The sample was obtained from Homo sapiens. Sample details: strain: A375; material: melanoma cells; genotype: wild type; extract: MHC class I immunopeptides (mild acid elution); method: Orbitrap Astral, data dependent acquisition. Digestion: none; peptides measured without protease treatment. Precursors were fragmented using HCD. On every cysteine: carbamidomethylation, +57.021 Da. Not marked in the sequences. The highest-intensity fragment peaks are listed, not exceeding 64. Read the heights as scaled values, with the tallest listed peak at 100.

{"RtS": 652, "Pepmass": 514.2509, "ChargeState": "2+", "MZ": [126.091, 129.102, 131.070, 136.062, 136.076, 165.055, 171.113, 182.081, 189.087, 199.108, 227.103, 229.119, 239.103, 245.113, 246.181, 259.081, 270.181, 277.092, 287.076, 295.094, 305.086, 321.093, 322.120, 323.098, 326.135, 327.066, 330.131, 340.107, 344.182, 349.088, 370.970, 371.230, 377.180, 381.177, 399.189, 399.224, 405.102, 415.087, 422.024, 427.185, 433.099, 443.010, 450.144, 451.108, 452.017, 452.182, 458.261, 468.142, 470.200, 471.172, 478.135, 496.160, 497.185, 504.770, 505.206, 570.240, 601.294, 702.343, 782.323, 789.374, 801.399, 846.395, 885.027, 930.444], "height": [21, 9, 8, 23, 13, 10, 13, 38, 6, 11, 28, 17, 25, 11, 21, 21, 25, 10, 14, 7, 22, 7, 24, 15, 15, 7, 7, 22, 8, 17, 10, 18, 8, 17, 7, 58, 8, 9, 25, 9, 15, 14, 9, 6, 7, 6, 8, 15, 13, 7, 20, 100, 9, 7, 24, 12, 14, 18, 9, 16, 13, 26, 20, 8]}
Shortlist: {"PEDEVPDVK": "90%"}
PTMs: none; Chemical formula: C44H70N10O18; Calculated mass: 1026.4870 Da; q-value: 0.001; Protein's organism: Homo sapiens; Neutral mass: 1026.487 Da
Fragment matches: 246.181: y2; 458.261: y4; 801.399: y7; 930.444: y8; 227.103: b2; 471.172: b4; 570.240: b5; 782.323: b7; 129.102: y1-H2O; 344.182: y3-NH3; 199.108: a2